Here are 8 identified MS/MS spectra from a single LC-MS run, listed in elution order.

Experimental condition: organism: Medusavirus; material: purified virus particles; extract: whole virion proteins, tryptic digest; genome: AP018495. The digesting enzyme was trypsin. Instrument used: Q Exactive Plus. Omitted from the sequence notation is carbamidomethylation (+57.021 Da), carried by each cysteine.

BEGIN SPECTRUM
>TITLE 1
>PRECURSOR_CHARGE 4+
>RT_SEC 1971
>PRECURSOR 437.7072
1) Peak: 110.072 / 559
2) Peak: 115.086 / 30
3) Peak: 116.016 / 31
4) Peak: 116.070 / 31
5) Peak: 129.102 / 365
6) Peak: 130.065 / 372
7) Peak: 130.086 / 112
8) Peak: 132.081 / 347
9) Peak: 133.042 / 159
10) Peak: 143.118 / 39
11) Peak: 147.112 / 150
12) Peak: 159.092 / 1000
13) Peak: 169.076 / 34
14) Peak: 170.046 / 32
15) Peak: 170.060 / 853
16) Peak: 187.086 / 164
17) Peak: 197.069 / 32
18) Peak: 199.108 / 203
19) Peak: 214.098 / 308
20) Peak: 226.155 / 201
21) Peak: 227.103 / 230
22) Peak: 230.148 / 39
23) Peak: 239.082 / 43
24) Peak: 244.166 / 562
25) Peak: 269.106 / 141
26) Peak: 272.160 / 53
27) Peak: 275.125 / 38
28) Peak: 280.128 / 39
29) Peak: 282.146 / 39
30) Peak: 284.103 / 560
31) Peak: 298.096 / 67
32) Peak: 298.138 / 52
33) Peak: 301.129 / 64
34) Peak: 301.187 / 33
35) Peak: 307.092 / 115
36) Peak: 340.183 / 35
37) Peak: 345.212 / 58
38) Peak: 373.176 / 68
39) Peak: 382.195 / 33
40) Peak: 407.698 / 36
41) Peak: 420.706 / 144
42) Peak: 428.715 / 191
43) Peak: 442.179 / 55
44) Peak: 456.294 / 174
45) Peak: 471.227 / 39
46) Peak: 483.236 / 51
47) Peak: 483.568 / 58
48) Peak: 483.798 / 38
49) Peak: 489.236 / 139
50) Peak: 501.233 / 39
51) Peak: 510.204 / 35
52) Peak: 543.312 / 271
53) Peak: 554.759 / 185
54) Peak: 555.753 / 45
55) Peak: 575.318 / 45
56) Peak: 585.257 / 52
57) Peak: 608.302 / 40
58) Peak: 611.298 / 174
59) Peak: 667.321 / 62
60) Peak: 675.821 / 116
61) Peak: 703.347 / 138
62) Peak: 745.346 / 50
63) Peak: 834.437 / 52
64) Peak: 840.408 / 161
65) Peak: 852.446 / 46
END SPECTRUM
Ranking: {"WNPEIMHHCPTTPK": 0.99}
Modified residues: only the fixed ones; Formula: C77H114N22O21S2
Fragment assignments:
- H immonium, 110.072
- y1-H2O+, 129.102
- y1-NH3+, 130.086
- C(cam) immonium, 133.042
- y1+, 147.112
- W immonium, 159.092
- int PT, 199.108
- y2-H2O+, 226.155
- int PE, 227.103
- y2+, 244.166
- int MH, 269.106
- y5++, 272.160
- int HH, 275.125
- b2-NH3+, 284.103
- int HC, 298.096
- b2+, 301.129
- y3+, 345.212
- y7++, 420.706
- int PEIM, 471.227
- y12+++, 483.236
- y12+++ 13C, 483.568
- y8++, 489.236
- b4-NH3+, 510.204
- y5+, 543.312
- y9++, 554.759
- y10++, 611.298
- y11++, 675.821
- y6+, 703.347
- int PEIMHH, 745.346
- y7+, 840.408

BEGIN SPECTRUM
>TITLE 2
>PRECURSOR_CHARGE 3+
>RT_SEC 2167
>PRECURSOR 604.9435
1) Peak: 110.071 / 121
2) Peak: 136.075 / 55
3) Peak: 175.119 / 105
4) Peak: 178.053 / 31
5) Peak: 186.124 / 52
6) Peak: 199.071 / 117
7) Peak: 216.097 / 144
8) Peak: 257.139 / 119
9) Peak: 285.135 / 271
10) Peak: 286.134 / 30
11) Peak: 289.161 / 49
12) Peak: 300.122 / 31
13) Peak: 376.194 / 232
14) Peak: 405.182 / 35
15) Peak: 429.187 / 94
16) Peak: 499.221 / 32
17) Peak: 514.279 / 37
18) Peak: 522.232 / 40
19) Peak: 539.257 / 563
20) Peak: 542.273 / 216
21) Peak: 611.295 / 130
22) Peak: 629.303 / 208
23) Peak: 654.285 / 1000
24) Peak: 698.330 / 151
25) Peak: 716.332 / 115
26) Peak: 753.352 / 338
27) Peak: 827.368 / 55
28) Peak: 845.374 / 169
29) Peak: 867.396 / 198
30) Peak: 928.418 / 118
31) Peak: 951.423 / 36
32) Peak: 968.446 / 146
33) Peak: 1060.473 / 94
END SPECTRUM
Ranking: {"HFSGLSSETNVDYSNR": 0.99}
Modified residues: none; Formula: C76H113N23O29
Fragment assignments:
- H immonium, 110.071
- Y immonium, 136.075
- y1+, 175.119
- int TN, 216.097
- a2+, 257.139
- b2+, 285.135
- y2+, 289.161
- y3+, 376.194
- b4+, 429.187
- a5+, 514.279
- y4-NH3+, 522.232
- y4+, 539.257
- b5+, 542.273
- b6-H2O+, 611.295
- b6+, 629.303
- y5+, 654.285
- b7-H2O+, 698.330
- b7+, 716.332
- y6+, 753.352
- b8-H2O+, 827.368
- b8+, 845.374
- y7+, 867.396
- b9-H2O+, 928.418
- y8-NH3+, 951.423
- y8+, 968.446
- b10+, 1060.473

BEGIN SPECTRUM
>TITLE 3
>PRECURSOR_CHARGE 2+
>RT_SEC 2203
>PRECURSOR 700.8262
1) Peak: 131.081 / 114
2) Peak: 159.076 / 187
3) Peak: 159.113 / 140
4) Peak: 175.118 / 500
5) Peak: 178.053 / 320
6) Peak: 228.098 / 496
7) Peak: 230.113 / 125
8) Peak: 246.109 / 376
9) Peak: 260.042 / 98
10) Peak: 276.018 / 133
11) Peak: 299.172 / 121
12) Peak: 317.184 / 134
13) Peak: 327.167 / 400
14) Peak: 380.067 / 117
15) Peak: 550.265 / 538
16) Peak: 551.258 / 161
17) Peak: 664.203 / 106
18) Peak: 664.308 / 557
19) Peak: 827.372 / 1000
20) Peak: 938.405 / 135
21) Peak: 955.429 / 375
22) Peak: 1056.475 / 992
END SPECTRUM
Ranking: {"SASVTQYNPYDR": 0.99}
Modified residues: none; Formula: C60H89N17O22
Fragment assignments:
- a2+, 131.081
- b2+, 159.076
- y1+, 175.118
- b3-H2O+, 228.098
- int TQ, 230.113
- b3+, 246.109
- b4-H2O+, 327.167
- y4+, 550.265
- y5+, 664.308
- y6+, 827.372
- y7-NH3+, 938.405
- y7+, 955.429
- y8+, 1056.475

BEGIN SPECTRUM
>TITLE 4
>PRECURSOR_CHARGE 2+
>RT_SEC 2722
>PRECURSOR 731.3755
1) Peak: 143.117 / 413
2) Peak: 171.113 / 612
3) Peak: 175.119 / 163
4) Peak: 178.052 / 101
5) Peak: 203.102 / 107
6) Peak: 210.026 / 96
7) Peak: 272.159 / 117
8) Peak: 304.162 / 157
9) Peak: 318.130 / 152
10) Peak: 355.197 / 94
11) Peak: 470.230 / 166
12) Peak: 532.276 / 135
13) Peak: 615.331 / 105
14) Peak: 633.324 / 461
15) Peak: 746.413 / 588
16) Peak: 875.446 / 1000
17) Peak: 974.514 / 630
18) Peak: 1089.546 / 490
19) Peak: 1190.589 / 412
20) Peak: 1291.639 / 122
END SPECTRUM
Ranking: {"VATTDVELTVEER": 0.99}
Modified residues: none; Formula: C61H104N16O25
Fragment assignments:
- a2+, 143.117
- b2+, 171.113
- y1+, 175.119
- int TT, 203.102
- b3+, 272.159
- y2+, 304.162
- int TTD, 318.130
- b4-H2O+, 355.197
- b5-H2O+, 470.230
- y4+, 532.276
- y5+, 633.324
- y6+, 746.413
- y7+, 875.446
- y8+, 974.514
- y9+, 1089.546
- y10+, 1190.589
- y11+, 1291.639

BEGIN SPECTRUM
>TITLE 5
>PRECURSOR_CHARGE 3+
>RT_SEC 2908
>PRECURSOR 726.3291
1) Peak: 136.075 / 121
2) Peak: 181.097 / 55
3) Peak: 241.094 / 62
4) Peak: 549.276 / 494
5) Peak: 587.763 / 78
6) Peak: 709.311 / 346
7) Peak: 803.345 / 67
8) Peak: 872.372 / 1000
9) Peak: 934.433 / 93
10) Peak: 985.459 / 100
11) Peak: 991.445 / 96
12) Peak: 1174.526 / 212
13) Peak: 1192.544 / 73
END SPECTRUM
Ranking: {"EAYRDEGLGNSIYCPNYR": 0.90}
Modified residues: only the fixed ones; Formula: C93H137N27O32S
Fragment assignments:
- Y immonium, 136.075
- y4+, 549.276
- b11-H2O++, 587.763
- y5+, 709.311
- b7-H2O+, 803.345
- y6+, 872.372
- b8+, 934.433
- y7+, 985.459
- b9+, 991.445
- b11-H2O+, 1174.526
- b11+, 1192.544

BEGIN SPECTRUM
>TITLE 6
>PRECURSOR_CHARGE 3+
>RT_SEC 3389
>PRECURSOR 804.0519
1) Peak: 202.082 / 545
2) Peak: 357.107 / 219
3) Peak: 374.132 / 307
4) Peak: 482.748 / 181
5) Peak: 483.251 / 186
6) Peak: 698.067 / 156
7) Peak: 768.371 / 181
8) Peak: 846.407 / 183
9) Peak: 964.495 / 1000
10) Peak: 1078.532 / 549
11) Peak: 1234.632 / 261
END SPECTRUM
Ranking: {"SNGDITMDTQLGVNPVIDNHGGR": 0.90}
Modified residues: none; Formula: C98H160N32O37S
Fragment assignments:
- b2+, 202.082
- b4-NH3+, 357.107
- b4+, 374.132
- y9++, 482.748
- y9++ 13C, 483.251
- y7+, 768.371
- y9+, 964.495
- y10+, 1078.532
- y12+, 1234.632

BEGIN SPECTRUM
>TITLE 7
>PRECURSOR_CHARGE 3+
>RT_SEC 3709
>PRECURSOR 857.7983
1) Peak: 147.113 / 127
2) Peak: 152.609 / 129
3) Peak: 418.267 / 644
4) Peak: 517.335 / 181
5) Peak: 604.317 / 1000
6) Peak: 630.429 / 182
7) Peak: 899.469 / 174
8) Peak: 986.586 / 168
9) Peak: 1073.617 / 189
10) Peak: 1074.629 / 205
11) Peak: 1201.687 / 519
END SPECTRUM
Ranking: {"NPIHAAPPTLTEQGASDQILVTGIK": 0.90}
Modified residues: none; Formula: C113H187N31O37
Fragment assignments:
- y1+, 147.113
- y4+, 418.267
- y5+, 517.335
- b6+, 604.317
- y6+, 630.429
- b9+, 899.469
- y9+, 986.586
- y10+, 1073.617
- y10+ 13C, 1074.629
- y12+, 1201.687

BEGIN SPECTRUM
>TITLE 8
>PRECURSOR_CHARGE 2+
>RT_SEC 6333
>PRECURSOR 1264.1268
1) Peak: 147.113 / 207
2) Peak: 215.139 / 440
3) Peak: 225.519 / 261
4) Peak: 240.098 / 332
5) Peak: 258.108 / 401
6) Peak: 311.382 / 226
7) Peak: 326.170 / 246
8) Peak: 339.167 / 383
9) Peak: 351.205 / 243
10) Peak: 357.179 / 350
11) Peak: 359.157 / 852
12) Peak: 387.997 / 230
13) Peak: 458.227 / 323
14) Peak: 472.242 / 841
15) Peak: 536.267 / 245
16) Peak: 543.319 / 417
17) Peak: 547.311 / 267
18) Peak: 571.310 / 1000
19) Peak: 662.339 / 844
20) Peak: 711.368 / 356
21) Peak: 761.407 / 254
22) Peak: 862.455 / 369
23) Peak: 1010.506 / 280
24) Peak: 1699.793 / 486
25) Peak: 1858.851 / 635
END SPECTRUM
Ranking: {"LTEQVVSAGFDEFLETVDADTLK": 0.90}
Modified residues: none; Formula: C112H175N25O41
Fragment assignments:
- y1+, 147.113
- b2+, 215.139
- int EQ-H2O, 240.098
- int EQ, 258.108
- b3-H2O+, 326.170
- int EQV-H2O, 339.167
- int EQV, 357.179
- int TEQ, 359.157
- int TEQV, 458.227
- b4+, 472.242
- a5+, 543.319
- y5+, 547.311
- b5+, 571.310
- y6+, 662.339
- y7+, 761.407
- y8+, 862.455